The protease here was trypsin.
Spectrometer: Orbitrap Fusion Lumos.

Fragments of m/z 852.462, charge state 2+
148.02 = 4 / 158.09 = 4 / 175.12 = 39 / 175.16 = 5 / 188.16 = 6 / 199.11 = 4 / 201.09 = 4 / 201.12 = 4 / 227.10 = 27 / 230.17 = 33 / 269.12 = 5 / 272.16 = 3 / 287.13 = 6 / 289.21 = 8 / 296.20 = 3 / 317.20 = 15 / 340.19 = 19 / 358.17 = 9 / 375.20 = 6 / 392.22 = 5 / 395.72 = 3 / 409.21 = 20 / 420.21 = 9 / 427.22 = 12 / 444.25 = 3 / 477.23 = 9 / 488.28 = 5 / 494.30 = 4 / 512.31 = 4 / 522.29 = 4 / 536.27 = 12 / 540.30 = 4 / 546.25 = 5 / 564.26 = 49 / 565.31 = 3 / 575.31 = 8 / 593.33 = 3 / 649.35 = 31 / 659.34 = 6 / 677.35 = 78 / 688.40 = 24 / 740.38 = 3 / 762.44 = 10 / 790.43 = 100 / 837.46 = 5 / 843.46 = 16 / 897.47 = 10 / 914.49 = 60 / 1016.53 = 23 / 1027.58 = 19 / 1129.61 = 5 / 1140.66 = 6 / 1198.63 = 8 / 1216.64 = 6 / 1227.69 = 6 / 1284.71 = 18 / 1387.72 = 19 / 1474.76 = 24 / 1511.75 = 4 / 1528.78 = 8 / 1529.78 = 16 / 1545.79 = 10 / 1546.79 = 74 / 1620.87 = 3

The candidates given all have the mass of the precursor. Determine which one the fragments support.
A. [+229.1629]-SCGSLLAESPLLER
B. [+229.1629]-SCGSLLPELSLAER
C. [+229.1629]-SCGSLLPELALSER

Which one? B, [+229.1629]-SCGSLLPELSLAER. The matched b and y ions number 14 for A, 20 for B and 17 for C.

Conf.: confident
Peak labels: 175.12 -> y1, 375.20 -> y3, 488.28 -> y4, 575.31 -> y5, 688.40 -> y6, 914.49 -> y8, 1027.58 -> y9, 1140.66 -> y10, 1227.69 -> y11, 1284.71 -> y12, 1387.72 -> y13, 317.20 -> b1, 420.21 -> b2, 477.23 -> b3, 564.26 -> b4, 677.35 -> b5, 790.43 -> b6, 1016.53 -> b8, 1129.61 -> b9, 1216.64 -> b10, 158.09 -> y1-17, 287.13 -> y2-17, 358.17 -> y3-17, 897.47 -> y8-17, 546.25 -> b4-18, 659.34 -> b5-18, 1198.63 -> b10-18, 289.21 -> a1, 392.22 -> a2, 536.27 -> a4, 649.35 -> a5, 762.44 -> a6, 843.46 -> prec-18^2, 199.11 -> internal PE-28, 201.09 -> internal AE, 201.12 -> internal SL, 227.10 -> internal PE, 272.16 -> internal SLA, 340.19 -> internal LPE, 427.22 -> internal PELS, 540.30 -> internal PELSL, 230.17 -> cleaved tag